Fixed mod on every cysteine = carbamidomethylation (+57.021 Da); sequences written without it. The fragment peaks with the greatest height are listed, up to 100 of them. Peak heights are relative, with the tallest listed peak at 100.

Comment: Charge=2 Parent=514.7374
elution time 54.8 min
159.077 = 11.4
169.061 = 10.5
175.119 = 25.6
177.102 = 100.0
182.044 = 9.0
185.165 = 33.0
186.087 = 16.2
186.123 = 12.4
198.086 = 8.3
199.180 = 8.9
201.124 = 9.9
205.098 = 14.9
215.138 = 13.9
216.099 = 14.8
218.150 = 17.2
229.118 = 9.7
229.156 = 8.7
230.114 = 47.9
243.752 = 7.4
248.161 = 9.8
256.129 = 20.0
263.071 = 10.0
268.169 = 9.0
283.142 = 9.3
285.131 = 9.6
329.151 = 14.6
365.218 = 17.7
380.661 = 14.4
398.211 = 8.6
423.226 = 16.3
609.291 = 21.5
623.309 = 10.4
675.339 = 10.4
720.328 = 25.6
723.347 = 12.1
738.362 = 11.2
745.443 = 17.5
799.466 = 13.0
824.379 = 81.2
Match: GFSQEDFAK, 0.98
Intensity explained: 40%
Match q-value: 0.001
Protein match: Uncharacterized phosphosugar isomerase aq_1546 (aq_1546, O67500)
Residues: 177-185
Residues the ladder does not order: G1-F2, S3-Q4, E5-D6, A8-K9
Annotated peaks: a2 at 177.102, y7 at 824.379, y6-NH3 at 720.328, y5 at 609.291, y3 at 365.218, y2 at 218.150, b2 at 205.098, y2-NH3 at 201.124

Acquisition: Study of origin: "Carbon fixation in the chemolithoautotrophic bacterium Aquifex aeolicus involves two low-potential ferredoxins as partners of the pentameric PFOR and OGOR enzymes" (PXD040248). Sampled organism(s): Aquifex aeolicus. The sample: strain: VF5; material: cells; medium: SME mineral medium with thiosulfate under H2/CO2; time: late exponential phase; extract: total protein extract (5% SDS), S-Trap digestion. The peptides come from proteins digested with trypsin. How were the spectra acquired? On Q Exactive, using HCD.